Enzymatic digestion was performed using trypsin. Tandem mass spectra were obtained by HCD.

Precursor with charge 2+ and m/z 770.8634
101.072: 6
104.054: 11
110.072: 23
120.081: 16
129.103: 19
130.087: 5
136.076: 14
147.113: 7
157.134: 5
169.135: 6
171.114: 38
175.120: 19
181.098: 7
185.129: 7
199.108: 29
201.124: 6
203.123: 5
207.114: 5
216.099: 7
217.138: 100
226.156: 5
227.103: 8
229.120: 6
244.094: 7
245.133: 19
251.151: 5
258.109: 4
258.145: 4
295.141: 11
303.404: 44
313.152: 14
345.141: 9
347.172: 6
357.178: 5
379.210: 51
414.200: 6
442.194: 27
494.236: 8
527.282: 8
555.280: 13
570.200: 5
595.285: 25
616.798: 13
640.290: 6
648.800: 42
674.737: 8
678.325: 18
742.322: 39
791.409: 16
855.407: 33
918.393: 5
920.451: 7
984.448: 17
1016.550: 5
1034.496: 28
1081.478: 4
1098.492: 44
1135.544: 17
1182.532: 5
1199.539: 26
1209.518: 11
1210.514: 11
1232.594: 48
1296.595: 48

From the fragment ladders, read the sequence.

Precursor m/z = 770.8634, charge = 2+, neutral mass = 1539.712 Da.

For the y series, read from the C-terminus and start from water plus a proton (19.018):
y1 175.120: +156.102 = R
y3 379.210: +204.090 = possibly F + G
y4 494.236: +115.026 = D
y5 595.285: +101.049 = T
y6 742.322: +147.037 = M(+15.99)
y7 855.407: +113.085 = L/I
y8 984.448: +129.041 = E
y9 1098.492: +114.044 = N
y10 1199.539: +101.047 = T
y11 1296.595: +97.056 = P
MH+ minus the last y ion: 244.12 = possibly F + P, or L/I + M

Together the steps give <gap 244.12>PTNELM(+15.99)TD<gap 204.090>R, with each open stretch written as its mass. Read L as L or I.

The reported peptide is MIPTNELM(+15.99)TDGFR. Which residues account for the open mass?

MI weighs 244.125, for the gap of 244.12.
GF weighs 204.090, for the gap of 204.090.
Its calculated mass is 1539.706 Da, and the precursor gives 1539.712.

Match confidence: almost certain
Identified fragments: [(104.054, "imm. M"), (120.081, "imm. F"), (171.114, "internal-PT-CO"), (175.120, "y1"), (181.098, "internal-PT-H2O"), (199.108, "internal-PT"), (216.099, "internal-TN"), (217.138, "a2"), (244.094, "internal-NE"), (245.133, "b2"), (295.141, "internal-PTN-H2O"), (313.152, "internal-PTN"), (345.141, "internal-TNE"), (357.178, "internal-NEL"), (379.210, "y3"), (442.194, "internal-PTNE"), (494.236, "y4"), (555.280, "internal-PTNEL"), (595.285, "y5"), (616.798, "y11-CH4SO²⁺"), (640.290, "y11-NH3²⁺"), (648.800, "y11²⁺"), (678.325, "y6-CH4SO"), (742.322, "y6"), (791.409, "y7-CH4SO"), (855.407, "y7"), (920.451, "y8-CH4SO"), (984.448, "y8"), (1034.496, "y9-CH4SO"), (1098.492, "y9"), (1135.544, "y10-CH4SO"), (1199.539, "y10"), (1232.594, "y11-CH4SO"), (1296.595, "y11")]